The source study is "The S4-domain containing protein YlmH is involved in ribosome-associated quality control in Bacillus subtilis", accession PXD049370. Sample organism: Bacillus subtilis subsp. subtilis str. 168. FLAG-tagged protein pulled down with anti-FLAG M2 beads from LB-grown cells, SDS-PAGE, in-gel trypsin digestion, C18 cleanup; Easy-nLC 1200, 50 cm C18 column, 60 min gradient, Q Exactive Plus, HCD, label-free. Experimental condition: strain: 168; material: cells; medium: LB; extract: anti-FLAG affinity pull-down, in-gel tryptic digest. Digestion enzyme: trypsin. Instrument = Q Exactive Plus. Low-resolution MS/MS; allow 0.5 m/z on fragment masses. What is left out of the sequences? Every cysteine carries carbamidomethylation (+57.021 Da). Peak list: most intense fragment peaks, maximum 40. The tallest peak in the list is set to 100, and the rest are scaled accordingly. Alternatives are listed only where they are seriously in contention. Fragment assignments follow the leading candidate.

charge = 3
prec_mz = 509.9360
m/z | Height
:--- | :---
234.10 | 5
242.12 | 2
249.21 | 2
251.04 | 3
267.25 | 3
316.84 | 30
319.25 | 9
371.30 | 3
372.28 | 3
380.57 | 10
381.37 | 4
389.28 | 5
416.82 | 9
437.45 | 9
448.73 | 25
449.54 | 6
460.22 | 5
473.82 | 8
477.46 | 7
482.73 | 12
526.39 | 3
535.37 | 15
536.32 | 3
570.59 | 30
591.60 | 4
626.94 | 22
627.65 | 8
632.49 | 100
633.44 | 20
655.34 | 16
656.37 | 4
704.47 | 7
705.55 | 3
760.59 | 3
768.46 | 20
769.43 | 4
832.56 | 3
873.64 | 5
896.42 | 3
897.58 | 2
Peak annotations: 319.25 (y3 +GSR), 535.37 (y5 +SE), 632.49 (y6 +P), 316.84 (y6++), 760.59 (y7 +K), 873.64 (y8 +L), 437.45 (y8++), 570.59 (y10++ +HE), 626.94 (y11++ +L), 389.28 (b3 +M[+15.9949]KL), 526.39 (b4 +H), 655.34 (b5 +E), 768.46 (b6 +L), 896.42 (b7 +K), 448.73 (b7++), 371.30 (b3-H2O), 380.57 (y7++ or y10+++), 536.32 (y5 M+1), 633.44 (y6 M+1), 656.37 (b5 M+1), 769.43 (b6 M+1), 897.58 (b7 M+1)
Sequences that fit:
- M[+15.9949]KLHELKPSEGSR, 99%
Mods: oxidation on M1
Backbone bonds with an ion: 8 of 12
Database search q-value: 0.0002
Protein match: Large ribosomal subunit protein uL15 (rplO, P19946)
Residues: 1-13
Protein's organism: Bacillus subtilis
Observed mass: 1526.786 Da